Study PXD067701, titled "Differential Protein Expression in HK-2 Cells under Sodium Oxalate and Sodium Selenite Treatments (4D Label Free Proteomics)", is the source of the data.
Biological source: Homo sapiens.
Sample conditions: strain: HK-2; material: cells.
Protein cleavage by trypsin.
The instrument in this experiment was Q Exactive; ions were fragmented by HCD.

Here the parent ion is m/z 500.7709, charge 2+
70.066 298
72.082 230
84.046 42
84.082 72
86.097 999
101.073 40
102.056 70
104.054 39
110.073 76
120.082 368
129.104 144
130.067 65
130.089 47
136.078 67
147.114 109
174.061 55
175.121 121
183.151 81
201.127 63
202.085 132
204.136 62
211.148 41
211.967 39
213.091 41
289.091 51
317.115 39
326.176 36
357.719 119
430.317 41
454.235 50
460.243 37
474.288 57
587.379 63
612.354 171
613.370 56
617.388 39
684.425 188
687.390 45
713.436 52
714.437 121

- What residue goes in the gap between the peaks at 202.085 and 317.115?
  The two peaks differ by 115.030; this matches aspartate (D), residue mass 115.027.

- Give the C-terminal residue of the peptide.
  Residue: arginine (R).

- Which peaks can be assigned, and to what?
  {"70.066": "immonium P", "86.097": "immonium L/I", "175.121": "y(1)", "183.151": "int PL-CO", "202.085": "b(2)", "211.148": "int PL", "213.091": "int DP", "317.115": "b(3)", "326.176": "int DPL", "474.288": "y(3)", "587.379": "y(4)", "684.425": "y(5)"}

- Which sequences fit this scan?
  #1 SNDPLLWR: 90%

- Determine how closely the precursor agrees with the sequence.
  Theory gives m/z 500.7642; the error is then +13.4 ppm.

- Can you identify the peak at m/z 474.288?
  Assignment for m/z 474.288: y(3), i.e. the last 3 residues (LWR), charge 1+.

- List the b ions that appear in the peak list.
  b2 and b3.